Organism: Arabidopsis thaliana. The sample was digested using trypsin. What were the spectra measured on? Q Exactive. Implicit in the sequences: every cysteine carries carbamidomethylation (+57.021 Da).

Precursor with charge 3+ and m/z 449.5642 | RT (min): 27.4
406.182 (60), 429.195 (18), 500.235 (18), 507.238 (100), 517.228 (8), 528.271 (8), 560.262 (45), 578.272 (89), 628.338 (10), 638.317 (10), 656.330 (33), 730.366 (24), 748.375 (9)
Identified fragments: y3+ at 406.182 | y4+ at 507.238 | y5+ at 578.272 | y7+ at 748.375 | y12++ at 638.317 | b5+ at 500.235 | b7+ at 656.330 | y5-H2O+ at 560.262 | y7-H2O+ at 730.366 | int. PTTE at 429.195
Ranking:
1. APTTEVGLATACR (prob. 0.99)
Modifications: only the fixed ones | Chemical formula: C55H95N17O20S | Precursor error: +3.5 ppm | Matched intensity: 94% | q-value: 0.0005 | Residues whose order the peaks leave open: P2-E5, A11-R13